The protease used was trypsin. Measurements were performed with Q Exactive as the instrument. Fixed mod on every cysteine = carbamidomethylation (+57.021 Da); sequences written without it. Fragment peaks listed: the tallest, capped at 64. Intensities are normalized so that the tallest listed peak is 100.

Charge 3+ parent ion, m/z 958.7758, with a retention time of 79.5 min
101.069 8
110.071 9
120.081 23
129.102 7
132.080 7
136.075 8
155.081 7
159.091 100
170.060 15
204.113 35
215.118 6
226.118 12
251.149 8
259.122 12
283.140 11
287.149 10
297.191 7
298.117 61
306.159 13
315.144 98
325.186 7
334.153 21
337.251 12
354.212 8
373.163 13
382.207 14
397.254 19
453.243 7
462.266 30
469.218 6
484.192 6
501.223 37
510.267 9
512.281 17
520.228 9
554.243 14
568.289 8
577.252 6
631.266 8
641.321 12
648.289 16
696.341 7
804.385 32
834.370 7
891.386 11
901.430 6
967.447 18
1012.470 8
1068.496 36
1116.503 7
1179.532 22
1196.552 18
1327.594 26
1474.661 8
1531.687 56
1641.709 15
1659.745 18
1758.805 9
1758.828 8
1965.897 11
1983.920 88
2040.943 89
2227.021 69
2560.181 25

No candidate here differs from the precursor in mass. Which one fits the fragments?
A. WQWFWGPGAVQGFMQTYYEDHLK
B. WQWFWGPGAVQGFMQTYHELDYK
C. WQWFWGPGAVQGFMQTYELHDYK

A fits best. In terms of matched b and y ions, the counts are 22 for A, 19 for B and 19 for C.

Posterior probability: 0.99
Peak annotations: 101.069 -> immonium Q, 110.071 -> immonium H, 120.081 -> immonium F, 129.102 -> y1-H2O, 136.075 -> immonium Y, 155.081 -> int GP, 159.091 -> immonium W, 226.118 -> int PGA, 251.149 -> int HL, 283.140 -> int GPGA, 287.149 -> a2, 298.117 -> b2-NH3, 306.159 -> int WF-CO, 315.144 -> b2, 325.186 -> int PGAV, 334.153 -> int WF, 397.254 -> y3, 453.243 -> int PGAVQ, 484.192 -> b3-NH3, 501.223 -> b3, 510.267 -> int PGAVQG, 512.281 -> y4, 520.228 -> int WFW, 577.252 -> int WFWG, 631.266 -> b4-NH3, 641.321 -> y5, 648.289 -> b4, 804.385 -> y6, 834.370 -> b5, 891.386 -> b6, 967.447 -> y7, 1012.470 -> y18-NH3^2+, 1068.496 -> y8, 1116.503 -> b9, 1179.532 -> y9-NH3, 1196.552 -> y9, 1327.594 -> y10, 1474.661 -> y11, 1531.687 -> y12, 1659.745 -> y13, 1758.805 -> y14, 1965.897 -> y17-H2O, 1983.920 -> y17, 2040.943 -> y18, 2227.021 -> y19, 2560.181 -> y21